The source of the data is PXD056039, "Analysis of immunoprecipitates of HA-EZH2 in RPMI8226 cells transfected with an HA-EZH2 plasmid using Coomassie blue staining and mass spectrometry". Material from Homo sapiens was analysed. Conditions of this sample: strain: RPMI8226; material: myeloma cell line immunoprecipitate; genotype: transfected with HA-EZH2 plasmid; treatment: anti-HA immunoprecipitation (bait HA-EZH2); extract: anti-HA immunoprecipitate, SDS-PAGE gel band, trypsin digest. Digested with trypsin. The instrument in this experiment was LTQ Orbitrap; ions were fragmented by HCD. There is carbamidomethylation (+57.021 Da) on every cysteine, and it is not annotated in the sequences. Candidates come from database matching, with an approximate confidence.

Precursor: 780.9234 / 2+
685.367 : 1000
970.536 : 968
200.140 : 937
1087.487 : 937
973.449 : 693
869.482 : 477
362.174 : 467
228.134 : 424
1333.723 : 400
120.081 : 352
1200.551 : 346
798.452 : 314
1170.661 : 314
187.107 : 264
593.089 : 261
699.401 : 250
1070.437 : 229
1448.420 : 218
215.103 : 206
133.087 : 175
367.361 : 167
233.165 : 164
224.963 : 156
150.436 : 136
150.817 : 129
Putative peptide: NIYTVTALPIGNER
Confidence: highly likely, 90%
Modifications: none
Theoretical neutral mass: 1559.8308 Da
Matched intensity: 48%
Backbone bonds with an ion: 6 of 13
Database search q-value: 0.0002
Protein: Protein argonaute-1 (AGO1, Q9UL18)
Species: Homo sapiens
Observed mass: 1559.832 Da
Peak identities:
685.37,y6+
798.45,y7+
869.48,y8+
970.54,y9+
1170.66,y11+
1333.72,y12+
228.13,b2+
200.14,a2+